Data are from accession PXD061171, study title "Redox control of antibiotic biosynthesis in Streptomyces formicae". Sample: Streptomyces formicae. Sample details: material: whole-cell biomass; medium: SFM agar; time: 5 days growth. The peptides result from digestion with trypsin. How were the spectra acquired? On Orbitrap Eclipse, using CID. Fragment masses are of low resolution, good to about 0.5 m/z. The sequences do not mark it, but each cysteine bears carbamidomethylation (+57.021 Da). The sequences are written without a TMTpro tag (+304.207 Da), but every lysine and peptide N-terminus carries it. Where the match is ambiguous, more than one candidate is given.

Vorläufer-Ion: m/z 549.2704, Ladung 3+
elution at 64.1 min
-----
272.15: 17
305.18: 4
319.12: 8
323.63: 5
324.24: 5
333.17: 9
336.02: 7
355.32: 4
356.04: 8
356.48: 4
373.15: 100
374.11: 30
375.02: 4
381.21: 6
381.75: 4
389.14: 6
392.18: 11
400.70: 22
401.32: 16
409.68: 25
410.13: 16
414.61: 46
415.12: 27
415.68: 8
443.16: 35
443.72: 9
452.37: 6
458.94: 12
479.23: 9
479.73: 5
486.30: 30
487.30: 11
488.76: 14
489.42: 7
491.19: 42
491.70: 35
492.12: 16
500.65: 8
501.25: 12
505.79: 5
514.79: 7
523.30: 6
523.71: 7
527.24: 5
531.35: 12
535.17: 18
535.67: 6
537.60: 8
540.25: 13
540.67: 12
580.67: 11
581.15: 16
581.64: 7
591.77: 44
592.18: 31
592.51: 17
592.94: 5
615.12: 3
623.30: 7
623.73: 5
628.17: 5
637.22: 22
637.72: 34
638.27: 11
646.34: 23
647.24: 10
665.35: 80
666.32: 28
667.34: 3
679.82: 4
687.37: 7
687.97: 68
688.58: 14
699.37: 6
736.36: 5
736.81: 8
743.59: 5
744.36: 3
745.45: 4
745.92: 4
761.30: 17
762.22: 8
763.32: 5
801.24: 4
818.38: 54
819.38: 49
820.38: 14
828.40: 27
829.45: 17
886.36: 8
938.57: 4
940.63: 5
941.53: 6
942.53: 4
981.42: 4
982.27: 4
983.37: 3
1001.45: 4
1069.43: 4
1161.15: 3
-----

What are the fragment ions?
y3 = 373.15, y4 = 486.30, y5 = 646.34, y5^2+ = 323.63, y6 = 761.30, y6^2+ = 381.21, y7 = 818.38, y7^2+ = 409.68, y8 = 981.42, y8^2+ = 491.19, b1 = 392.18, b2 = 479.23, b3 = 665.35, b4 = 828.40, b5^2+ = 443.16, b7^2+ = 580.67, b8^2+ = 637.72, b10^2+ = 736.36, y7-H2O^2+ = 400.70, y3 13C = 374.11, y4 13C = 487.30, y5 13C = 647.24, b3 13C = 666.32, y6 13C = 762.22, b4 13C = 829.45

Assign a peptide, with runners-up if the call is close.
SSWYGDCLPTR
Estimated probability: 0.99
Other candidates: nothing close

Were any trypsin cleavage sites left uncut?
No site was missed.

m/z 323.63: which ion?
Identity of m/z 323.63: y5^2+ - the last 5 residues (CLPTR), charge 2+.

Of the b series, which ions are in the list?
b1, b2, b3, b4, b5, b7, b8 and b10.